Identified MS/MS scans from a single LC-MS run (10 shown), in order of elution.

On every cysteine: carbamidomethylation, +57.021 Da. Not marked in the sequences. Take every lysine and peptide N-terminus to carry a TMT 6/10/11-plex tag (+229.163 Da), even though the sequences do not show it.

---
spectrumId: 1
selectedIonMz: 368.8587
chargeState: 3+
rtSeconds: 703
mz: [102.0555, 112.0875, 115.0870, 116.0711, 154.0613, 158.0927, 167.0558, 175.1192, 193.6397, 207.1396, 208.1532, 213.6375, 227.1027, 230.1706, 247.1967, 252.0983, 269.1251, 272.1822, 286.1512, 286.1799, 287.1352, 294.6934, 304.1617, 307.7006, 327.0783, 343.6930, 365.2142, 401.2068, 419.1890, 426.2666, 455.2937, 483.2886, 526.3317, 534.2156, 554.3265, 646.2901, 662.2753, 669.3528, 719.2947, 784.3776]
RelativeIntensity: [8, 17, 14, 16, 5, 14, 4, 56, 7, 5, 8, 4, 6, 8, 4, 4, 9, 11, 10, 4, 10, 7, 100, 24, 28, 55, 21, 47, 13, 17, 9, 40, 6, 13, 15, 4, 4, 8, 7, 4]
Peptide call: RGGADDER
P(correct): 99%
Modified residues: only the fixed ones
Matched intensity: 72%
Organism: Mus musculus
Annotation: y2 = 304.1617, y1 = 175.1192, b5++ = 343.6930, b6++ = 401.2068, b3-NH3 = 483.2886, R-NH3 immonium = 112.0875, b2-NH3 = 426.2666, b4-NH3 = 554.3265, y1-NH3 = 158.0927, y3 = 419.1890, y4 = 534.2156, y2-NH3 = 287.1352, y2-H2O = 286.1512, E immonium = 102.0555, tag ion = 230.1706, b5-NH3 = 669.3528, y7 = 719.2947, b1++ = 193.6397, b2-NH3++ = 213.6375, y6 = 662.2753, b6-NH3 = 784.3776, b4++ = 286.1799

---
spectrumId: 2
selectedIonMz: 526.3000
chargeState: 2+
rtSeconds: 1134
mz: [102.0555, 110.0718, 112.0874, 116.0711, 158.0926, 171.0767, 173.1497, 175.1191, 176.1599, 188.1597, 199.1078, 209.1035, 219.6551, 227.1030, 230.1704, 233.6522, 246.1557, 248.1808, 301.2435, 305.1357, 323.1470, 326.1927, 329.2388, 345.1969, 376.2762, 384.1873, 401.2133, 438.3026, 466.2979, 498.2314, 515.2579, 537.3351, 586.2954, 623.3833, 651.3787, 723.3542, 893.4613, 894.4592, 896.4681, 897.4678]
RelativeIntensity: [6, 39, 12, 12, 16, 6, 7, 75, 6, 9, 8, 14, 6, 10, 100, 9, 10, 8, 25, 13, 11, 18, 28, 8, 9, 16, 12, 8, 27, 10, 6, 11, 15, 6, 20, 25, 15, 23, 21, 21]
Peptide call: VHANPER
P(correct): 99%
Modified residues: only the fixed ones
Matched intensity: 74%
Organism: Mus musculus
Annotation: tag ion = 230.1704, y1 = 175.1191, H immonium = 110.0718, b1 = 329.2388, b2 = 466.2979, a1 = 301.2435, y6 = 723.3542, b4 = 651.3787, b4++ = 326.1927, y3-NH3 = 384.1873, y1-NH3 = 158.0926, y5 = 586.2954, internal-HA = 209.1035, y3 = 401.2133, R-NH3 immonium = 112.0874, b3 = 537.3351, internal-HAN = 323.1470, y4-NH3 = 498.2314, internal-PE = 227.1030, a2 = 438.3026, internal-PE-CO = 199.1078, a4 = 623.3833, E immonium = 102.0555, y4 = 515.2579

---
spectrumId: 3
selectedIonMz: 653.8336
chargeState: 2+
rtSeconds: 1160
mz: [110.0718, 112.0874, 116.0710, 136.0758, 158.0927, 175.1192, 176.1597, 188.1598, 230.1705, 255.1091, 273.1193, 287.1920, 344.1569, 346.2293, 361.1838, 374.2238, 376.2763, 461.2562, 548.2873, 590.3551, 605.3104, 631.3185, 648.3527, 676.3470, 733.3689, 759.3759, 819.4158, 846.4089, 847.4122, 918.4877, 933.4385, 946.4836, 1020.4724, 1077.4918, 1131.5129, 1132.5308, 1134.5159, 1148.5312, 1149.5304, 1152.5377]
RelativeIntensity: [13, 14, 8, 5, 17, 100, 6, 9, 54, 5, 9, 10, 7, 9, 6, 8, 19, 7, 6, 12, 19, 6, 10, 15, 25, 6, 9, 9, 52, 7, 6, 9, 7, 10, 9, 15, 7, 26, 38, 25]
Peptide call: GSSSGAGNVADR
P(correct): 99%
Modified residues: only the fixed ones
Matched intensity: 67%
Organism: Mus musculus
Annotation: y1 = 175.1192, tag ion = 230.1705, b8 = 847.4122, b7 = 733.3689, b5 = 605.3104, y1-NH3 = 158.0927, b6 = 676.3470, R-NH3 immonium = 112.0874, b1 = 287.1920, a6 = 648.3527, b9 = 946.4836, y2-NH3 = 273.1193, a8 = 819.4158, y9 = 846.4089, a2 = 346.2293, b2 = 374.2238, y3-NH3 = 344.1569, y11 = 1020.4724, a9 = 918.4877, b3 = 461.2562, y8 = 759.3759, y10 = 933.4385, y6 = 631.3185, b4 = 548.2873, y3 = 361.1838

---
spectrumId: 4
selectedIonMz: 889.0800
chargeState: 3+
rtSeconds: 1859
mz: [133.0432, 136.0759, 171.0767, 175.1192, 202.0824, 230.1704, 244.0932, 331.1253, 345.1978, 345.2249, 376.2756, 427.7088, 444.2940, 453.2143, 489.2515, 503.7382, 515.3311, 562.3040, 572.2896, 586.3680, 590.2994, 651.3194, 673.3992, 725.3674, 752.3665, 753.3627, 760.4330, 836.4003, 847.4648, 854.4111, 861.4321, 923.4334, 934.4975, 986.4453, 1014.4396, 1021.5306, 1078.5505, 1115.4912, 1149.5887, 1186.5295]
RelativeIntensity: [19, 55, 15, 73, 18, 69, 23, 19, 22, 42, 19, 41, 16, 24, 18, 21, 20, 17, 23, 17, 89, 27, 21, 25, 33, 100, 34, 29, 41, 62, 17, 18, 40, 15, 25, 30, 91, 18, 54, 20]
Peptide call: DSGTYTCTASNEAGSSSSSAAVAVR
P(correct): 99%
Modified residues: only the fixed ones
Matched intensity: 84%
Organism: Mus musculus
Annotation: b5 = 753.3627, y12 = 1078.5505, b4 = 590.2994, y1 = 175.1192, tag ion = 230.1704, b6 = 854.4111, Y immonium = 136.0759, y13 = 1149.5887, y3 = 345.2249, y9 = 847.4648, y10 = 934.4975, y8 = 760.4330, y11 = 1021.5306, b6-H2O = 836.4003, b7 = 1014.4396, a5 = 725.3674, internal-NE = 244.0932, b4-H2O = 572.2896, b1 = 345.1978, y7 = 673.3992, b9 = 1186.5295, y5 = 515.3311, C(cam) immonium = 133.0432, internal-SNE = 331.1253, b8 = 1115.4912, internal-SN = 202.0824, b3 = 489.2515, a4 = 562.3040, y6 = 586.3680, y4 = 444.2940, a7 = 986.4453

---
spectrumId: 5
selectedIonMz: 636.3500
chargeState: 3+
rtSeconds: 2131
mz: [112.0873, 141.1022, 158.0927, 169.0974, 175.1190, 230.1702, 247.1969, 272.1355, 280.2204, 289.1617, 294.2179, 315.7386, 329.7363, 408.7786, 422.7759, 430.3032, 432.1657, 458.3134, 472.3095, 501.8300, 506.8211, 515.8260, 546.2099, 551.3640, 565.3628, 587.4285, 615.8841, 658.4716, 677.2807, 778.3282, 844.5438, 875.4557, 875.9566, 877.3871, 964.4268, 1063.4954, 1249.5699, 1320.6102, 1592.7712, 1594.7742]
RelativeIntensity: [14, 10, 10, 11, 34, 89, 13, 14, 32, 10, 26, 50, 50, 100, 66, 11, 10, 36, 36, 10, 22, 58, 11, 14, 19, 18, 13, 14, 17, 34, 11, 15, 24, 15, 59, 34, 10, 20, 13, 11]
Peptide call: KAWVSVTNNCNR
P(correct): 99%
Modified residues: only the fixed ones
Matched intensity: 67%
Organism: Mus musculus
Annotation: tag ion = 230.1702, b3++ = 422.7759, y8 = 964.4268, b5++ = 515.8260, b2++ = 329.7363, b4++ = 472.3095, y9 = 1063.4954, y6 = 778.3282, y1 = 175.1190, b1++ = 294.2179, b5-H2O++ = 506.8211, y11 = 1320.6102, b6++ = 565.3628, b1 = 587.4285, y5 = 677.2807, y7 = 877.3871, y2-NH3 = 272.1355, R-NH3 immonium = 112.0873, b2 = 658.4716, b7++ = 615.8841, b3 = 844.5438, y4-NH3 = 546.2099, y10 = 1249.5699, y1-NH3 = 158.0927, y3-NH3 = 432.1657, y2 = 289.1617

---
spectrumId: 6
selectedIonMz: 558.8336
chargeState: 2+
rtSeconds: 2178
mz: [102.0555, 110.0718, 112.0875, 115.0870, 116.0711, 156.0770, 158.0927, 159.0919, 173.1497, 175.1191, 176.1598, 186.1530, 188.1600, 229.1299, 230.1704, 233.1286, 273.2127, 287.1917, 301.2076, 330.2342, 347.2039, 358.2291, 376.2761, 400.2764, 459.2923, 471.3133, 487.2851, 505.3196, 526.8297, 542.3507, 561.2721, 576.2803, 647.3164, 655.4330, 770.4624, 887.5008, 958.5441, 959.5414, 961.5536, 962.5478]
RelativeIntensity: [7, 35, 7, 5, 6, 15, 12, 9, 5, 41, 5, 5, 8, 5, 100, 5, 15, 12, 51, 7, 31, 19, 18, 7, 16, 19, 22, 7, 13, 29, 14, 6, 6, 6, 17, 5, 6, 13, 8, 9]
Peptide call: GAIAIDTAR
P(correct): 99%
Modified residues: only the fixed ones
Matched intensity: 49%
Organism: Mus musculus
Annotation: tag ion = 230.1704, y1 = 175.1191, y3 = 347.2039, b4 = 542.3507, b2 = 358.2291, b3 = 471.3133, b6 = 770.4624, y1-NH3 = 158.0927, b1 = 287.1917, a2 = 330.2342, R-NH3 immonium = 112.0875, b5 = 655.4330, y2-NH3 = 229.1299

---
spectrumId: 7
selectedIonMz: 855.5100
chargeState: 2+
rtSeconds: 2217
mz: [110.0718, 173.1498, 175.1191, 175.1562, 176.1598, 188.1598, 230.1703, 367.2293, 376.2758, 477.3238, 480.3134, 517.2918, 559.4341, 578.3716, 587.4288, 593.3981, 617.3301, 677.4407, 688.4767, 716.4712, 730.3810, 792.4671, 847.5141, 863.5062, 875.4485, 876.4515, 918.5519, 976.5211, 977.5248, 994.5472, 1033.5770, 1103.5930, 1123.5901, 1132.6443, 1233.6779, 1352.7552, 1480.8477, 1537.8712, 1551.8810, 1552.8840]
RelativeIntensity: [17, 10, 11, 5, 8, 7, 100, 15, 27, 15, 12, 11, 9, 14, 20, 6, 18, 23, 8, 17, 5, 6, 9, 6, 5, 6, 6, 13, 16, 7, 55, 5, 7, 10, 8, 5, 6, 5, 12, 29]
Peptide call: KEMADVTTK
P(correct): 99%
Modified residues: only the fixed ones
Matched intensity: 64%
Organism: Mus musculus
Annotation: tag ion = 230.1703, b5 = 1033.5770, y1 = 376.2758, y4 = 677.4407, b1 = 587.4288, b2 = 716.4712, y7-NH3 = 977.5248, y2 = 477.3238, y3 = 578.3716, b5++ = 517.2918, b6 = 1132.6443, b3 = 847.5141, a1 = 559.4341, a2 = 688.4767, y8 = 1123.5901, y7 = 994.5472, b4 = 918.5519, y6 = 863.5062, y5 = 792.4671

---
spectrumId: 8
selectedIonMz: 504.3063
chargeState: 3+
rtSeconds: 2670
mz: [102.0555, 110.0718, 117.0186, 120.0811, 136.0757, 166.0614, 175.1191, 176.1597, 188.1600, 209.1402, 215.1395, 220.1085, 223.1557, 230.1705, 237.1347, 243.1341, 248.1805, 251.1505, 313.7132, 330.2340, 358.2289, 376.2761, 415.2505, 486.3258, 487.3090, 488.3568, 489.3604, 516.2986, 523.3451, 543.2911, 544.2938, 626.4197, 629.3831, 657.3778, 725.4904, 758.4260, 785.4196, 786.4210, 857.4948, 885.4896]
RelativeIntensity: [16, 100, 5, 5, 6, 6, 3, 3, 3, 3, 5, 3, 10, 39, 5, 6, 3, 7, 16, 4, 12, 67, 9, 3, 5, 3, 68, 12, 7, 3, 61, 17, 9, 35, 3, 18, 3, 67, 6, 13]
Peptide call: QGELEVHLK
P(correct): 99%
Modified residues: only the fixed ones
Matched intensity: 91%
Organism: Mus musculus
Annotation: H immonium = 110.0718, y2 = 489.3604, y1 = 376.2761, b5 = 786.4210, b3 = 544.2938, tag ion = 230.1705, b4 = 657.3778, a5 = 758.4260, y3 = 626.4197, E immonium = 102.0555, y3++ = 313.7132, b6 = 885.4896, a3 = 516.2986, b1 = 358.2289, internal-HL-CO = 223.1557, b2 = 415.2505, a4 = 629.3831, internal-HL = 251.1505, internal-EL = 243.1341, a6 = 857.4948, internal-EL-CO = 215.1395, internal-VH = 237.1347, a1 = 330.2340, y4 = 725.4904, internal-VH-CO = 209.1402

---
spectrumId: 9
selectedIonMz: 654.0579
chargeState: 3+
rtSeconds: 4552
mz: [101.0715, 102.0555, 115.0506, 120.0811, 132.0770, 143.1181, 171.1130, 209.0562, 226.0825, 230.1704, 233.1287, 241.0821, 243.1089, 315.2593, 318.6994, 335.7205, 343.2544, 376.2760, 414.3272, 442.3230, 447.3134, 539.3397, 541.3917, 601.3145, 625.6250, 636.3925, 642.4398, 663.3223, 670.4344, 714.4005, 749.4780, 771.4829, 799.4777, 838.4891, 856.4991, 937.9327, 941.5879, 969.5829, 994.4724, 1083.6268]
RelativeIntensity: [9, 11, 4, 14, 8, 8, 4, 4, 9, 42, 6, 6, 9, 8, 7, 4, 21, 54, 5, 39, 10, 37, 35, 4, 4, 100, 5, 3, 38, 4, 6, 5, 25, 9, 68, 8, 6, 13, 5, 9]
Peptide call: LVVEEGLNQLPYK
P(correct): 99%
Modified residues: only the fixed ones
Matched intensity: 86%
Organism: Mus musculus
Annotation: y3 = 636.3925, b6 = 856.4991, y1 = 376.2760, tag ion = 230.1704, b2 = 442.3230, b4 = 670.4344, y2 = 539.3397, b3 = 541.3917, b5 = 799.4777, b1 = 343.2544, b7 = 969.5829, E immonium = 102.0555, b6-H2O = 838.4891, internal-NQ = 243.1089, b8 = 1083.6268, Q immonium = 101.0715, a1 = 315.2593, internal-GL-CO = 143.1181, y3++ = 318.6994, a7 = 941.5879, y4 = 749.4780, a5 = 771.4829, a2 = 414.3272, a4 = 642.4398, internal-GL = 171.1130

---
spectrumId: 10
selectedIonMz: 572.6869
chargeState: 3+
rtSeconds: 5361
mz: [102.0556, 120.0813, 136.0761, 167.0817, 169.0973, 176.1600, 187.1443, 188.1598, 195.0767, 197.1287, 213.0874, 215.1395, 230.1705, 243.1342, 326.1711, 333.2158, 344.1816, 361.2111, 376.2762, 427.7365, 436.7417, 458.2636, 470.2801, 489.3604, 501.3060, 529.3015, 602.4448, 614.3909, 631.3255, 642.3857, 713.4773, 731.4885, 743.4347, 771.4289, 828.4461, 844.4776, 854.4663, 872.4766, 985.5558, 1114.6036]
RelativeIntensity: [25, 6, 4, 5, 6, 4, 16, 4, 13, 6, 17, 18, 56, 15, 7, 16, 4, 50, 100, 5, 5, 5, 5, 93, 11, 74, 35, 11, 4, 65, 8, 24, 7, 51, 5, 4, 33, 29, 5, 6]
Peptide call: MPALETLEILK
P(correct): 99%
Modified residues: only the fixed ones
Matched intensity: 91%
Organism: Mus musculus
Annotation: y1 = 376.2762, y2 = 489.3604, b3 = 529.3015, b4 = 642.3857, tag ion = 230.1705, b5 = 771.4289, b1 = 361.2111, y3 = 602.4448, b6-H2O = 854.4663, b6 = 872.4766, E immonium = 102.0556, y4 = 731.4885, internal-TL = 215.1395, internal-TL-CO = 187.1443, a1 = 333.2158, internal-LE = 243.1342, a3 = 501.3060, a4 = 614.3909, y4-H2O = 713.4773, a5 = 743.4347, internal-LET-H2O = 326.1711, internal-PA = 169.0973, internal-TL-H2O = 197.1287, b8 = 1114.6036, b2 = 458.2636, b7 = 985.5558, a6 = 844.4776, internal-LET = 344.1816

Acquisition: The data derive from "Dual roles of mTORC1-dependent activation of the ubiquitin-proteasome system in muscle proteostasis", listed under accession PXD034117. This one is from Mus musculus. The sample: material: skeletal muscle. The digest was prepared with trypsin. Spectra from Q Exactive HF.